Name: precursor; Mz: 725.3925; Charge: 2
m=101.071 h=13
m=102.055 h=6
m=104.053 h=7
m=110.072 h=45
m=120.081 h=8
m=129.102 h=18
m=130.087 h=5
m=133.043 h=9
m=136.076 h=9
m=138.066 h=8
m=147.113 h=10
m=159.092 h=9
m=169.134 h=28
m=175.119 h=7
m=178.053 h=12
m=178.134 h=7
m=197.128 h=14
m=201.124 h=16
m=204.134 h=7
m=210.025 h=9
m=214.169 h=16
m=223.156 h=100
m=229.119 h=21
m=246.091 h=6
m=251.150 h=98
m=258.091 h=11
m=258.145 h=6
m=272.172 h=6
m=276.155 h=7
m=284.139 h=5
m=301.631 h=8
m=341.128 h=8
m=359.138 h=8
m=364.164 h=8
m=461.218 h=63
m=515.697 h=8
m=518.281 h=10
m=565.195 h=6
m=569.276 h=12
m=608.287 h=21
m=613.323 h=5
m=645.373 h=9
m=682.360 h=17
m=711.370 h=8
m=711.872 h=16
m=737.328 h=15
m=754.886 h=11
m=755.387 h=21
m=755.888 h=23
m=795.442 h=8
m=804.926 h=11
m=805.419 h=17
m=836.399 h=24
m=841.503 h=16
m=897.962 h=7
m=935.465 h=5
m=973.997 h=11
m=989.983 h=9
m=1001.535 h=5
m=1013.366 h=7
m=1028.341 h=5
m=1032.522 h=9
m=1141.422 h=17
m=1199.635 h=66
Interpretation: HLPTC[Carbamidomethyl]PLIIEEK
Estimated confidence: secure, 99%
Modifications: carbamidomethylation on C5; Formula: C65H108N16O19S; Theoretical neutral mass: 1448.7697 Da; Precursor error: +0.5 ppm; Bonds covered: 6 of 11; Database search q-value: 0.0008; Order not fixed by the main ion series: H1-L2, P3-T4, P6-I8, I9-E10
Interpreted peaks:
| m/z | ion |
|---|---|
| 102.055 | immonium E |
| 110.072 | immonium H |
| 129.102 | y_1-H2O |
| 130.087 | y_1-NH3 |
| 133.043 | immonium C(cam) |
| 147.113 | y_1 |
| 223.156 | a_2 |
| 251.150 | b_2 |
| 258.145 | y_2-H2O |
| 276.155 | y_2 |
| 341.128 | int. PTC[Carbamidomethyl]-H2O |
| 359.138 | int. PTC[Carbamidomethyl] |
| 518.281 | y_4 |
| 569.276 | int. PTC[Carbamidomethyl]PL |
| 682.360 | int. PTC[Carbamidomethyl]PLI |
| 841.503 | y_7 |
| 1001.535 | y_8 |
| 1199.635 | y_10 |

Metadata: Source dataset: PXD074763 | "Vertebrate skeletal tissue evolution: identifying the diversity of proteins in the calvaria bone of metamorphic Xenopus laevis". Sample: Xenopus laevis. Sample details: material: calvaria bone (frontoparietal); time: stage NF60 (metamorphic tadpole). The peptides come from proteins digested with trypsin. Fragmentation: HCD; instrument: Q Exactive HF-X.